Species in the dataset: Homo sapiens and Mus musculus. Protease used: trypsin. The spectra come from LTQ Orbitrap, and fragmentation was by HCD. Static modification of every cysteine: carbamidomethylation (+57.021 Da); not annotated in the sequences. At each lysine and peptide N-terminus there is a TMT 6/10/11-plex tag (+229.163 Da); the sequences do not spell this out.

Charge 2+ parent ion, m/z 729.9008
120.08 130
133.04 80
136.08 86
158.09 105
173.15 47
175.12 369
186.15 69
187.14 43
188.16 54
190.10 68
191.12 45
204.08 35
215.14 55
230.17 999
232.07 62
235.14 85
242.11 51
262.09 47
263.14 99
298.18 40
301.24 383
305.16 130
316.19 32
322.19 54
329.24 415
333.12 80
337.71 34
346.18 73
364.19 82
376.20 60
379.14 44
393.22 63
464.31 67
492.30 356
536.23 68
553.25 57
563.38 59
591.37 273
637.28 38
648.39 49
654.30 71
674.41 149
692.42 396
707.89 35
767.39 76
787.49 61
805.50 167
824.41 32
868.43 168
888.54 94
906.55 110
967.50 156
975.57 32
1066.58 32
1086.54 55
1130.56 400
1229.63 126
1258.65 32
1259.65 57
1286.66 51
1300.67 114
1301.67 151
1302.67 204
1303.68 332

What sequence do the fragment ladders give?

The neutral mass is 1457.787 Da for the 2+ precursor at m/z 729.9008.

y series from the C-terminal end, starting value H2O + H+ (19.018):
y1 175.12: +156.10 = R
y2 322.19: +147.07 = F
y3 393.22: +71.03 = A
y4 553.25: +160.03 = C(+57.02)
y5 654.30: +101.05 = T
y6 767.39: +113.09 = L/I
y7 868.43: +101.04 = T
y8 967.50: +99.07 = V
y9 1130.56: +163.06 = Y
Taking the last y ion from MH+ leaves 328.23 = V with the terminal +229.16

b ladder from the N-terminus, baseline proton = 1.007:
b1 329.24: +328.23 = V with the terminal +229.16
b2 492.30: +163.06 = Y
b3 591.37: +99.07 = V
b4 692.42: +101.05 = T
b5 805.50: +113.08 = L/I
b6 906.55: +101.05 = T
b7 1066.58: +160.03 = C(+57.02)
The last b ion falls 374.20 short of MH+ minus water, which corresponds to residues left unassigned

matched_peptide = VYVTLTCAFR; calculated_mass = 1457.790 Da. The masses do not tell L from I, so that choice is not read from the ladders.

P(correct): 0.99
Annotation:
175.12: y1
322.19: y2
393.22: y3
553.25: y4
654.30: y5
767.39: y6
868.43: y7
967.50: y8
1130.56: y9
329.24: b1
492.30: b2
591.37: b3
692.42: b4
805.50: b5
906.55: b6
1066.58: b7
158.09: y1-17
305.16: y2-17
376.20: y3-17
536.23: y4-17
637.28: y5-17
674.41: b4-18
787.49: b5-18
888.54: b6-18
301.24: a1
464.31: a2
563.38: a3
187.14: int(TL-28)
204.08: int(CA-28)
215.14: int(TL)
232.07: int(CA)
235.14: int(YV-28)
262.09: int(TC)
263.14: int(YV)
298.18: int(TLT-18)
316.19: int(TLT)
333.12: int(TCA)
346.18: int(YVT-18)
364.19: int(YVT)
379.14: int(CAF)
120.08: F immonium
133.04: C(cam) immonium
136.08: Y immonium
230.17: whole tag